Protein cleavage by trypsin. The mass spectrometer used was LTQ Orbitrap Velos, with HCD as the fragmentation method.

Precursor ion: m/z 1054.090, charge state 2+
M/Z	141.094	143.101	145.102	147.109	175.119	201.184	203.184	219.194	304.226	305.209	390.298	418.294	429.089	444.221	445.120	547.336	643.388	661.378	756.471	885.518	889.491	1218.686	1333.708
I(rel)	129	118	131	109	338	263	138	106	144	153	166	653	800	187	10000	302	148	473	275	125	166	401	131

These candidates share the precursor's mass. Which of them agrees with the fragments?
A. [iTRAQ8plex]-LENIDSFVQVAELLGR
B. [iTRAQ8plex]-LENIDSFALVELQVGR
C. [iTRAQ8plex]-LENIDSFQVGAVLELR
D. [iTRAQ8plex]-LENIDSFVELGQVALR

(D)
The counts of b and y ions that match are 8 for A, 7 for B, 7 for C and 10 for D.

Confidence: almost certain
Fragment matches: {"b1": 418.294, "b3": 661.378, "y11": 1218.686, "y1": 175.119, "b2": 547.336, "y7": 756.471, "a1": 390.298, "b5": 889.491, "whole tag": 305.209, "y6": 643.388, "y12": 1333.708, "y8": 885.518}